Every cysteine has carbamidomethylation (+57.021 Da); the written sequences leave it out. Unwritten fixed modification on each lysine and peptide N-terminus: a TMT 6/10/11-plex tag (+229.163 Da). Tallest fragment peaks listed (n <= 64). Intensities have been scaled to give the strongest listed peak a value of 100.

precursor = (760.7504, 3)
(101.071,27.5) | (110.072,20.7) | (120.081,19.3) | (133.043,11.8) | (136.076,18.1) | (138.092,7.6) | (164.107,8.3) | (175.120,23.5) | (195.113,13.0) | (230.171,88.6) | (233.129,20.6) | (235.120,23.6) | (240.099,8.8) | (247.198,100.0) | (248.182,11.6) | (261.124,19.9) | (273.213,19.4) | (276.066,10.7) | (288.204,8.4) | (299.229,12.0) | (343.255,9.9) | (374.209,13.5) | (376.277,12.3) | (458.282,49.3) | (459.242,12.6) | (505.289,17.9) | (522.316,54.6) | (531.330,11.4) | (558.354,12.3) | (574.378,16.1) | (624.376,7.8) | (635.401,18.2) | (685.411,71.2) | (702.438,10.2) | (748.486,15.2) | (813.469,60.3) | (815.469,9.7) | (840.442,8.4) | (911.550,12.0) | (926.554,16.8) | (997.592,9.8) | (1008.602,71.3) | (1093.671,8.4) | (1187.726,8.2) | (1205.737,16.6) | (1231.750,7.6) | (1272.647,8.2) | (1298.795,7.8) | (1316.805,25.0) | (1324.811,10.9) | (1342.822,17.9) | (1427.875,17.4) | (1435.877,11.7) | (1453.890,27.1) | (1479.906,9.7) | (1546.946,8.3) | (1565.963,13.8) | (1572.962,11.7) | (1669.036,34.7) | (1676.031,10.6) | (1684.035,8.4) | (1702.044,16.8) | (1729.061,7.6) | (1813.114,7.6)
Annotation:
175.12,y1
288.20,y2
522.32,y4
635.40,y5
748.49,y6
911.55,y7
1008.60,y8
343.26,b1
458.28,b2
685.41,b4
813.47,b5
926.55,b6
997.59,b7
1272.65,b9
505.29,y4-NH3
374.21,PYL internal
101.07,immonium Q
110.07,immonium H
133.04,immonium C(cam)
136.08,immonium Y
230.17,intact tag
Suggested sequence: IDVQQLACDPYLLPHIR
Probability correct: 99%
Alternative assignments: -
Modifications: only the fixed ones
Intensity explained: 49%
Source protein: Serine/threonine-protein kinase tousled-like 2 (TLK2, Q86UE8)
Location: 730-746
Protein's organism: Homo sapiens
Stretches of unproven order: V3-Q4, C8-D9, P14-H15

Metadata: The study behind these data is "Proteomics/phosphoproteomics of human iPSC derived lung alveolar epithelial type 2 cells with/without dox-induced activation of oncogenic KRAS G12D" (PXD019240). The sample was obtained from Homo sapiens. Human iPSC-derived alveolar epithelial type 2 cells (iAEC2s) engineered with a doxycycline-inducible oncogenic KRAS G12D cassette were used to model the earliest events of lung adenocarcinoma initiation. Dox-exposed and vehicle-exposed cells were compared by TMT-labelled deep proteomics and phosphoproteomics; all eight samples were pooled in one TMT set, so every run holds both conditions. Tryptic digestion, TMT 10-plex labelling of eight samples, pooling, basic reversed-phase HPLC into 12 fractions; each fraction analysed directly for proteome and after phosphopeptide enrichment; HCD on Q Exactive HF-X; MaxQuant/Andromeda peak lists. Conditions of this sample: strain: iPSC line with NKX2-1 GFP and SFTPC tdTomato reporters; material: iPSC-derived alveolar epithelial type 2 cells; genotype: doxycycline-inducible KRAS G12D in AAVS1; extract: whole proteome; tmt mix: doxycycline vs vehicle. Proteins were digested with trypsin. Instrument of acquisition: Q Exactive HF-X. Fragments with a clear isotope pattern were recalculated as singly charged ions.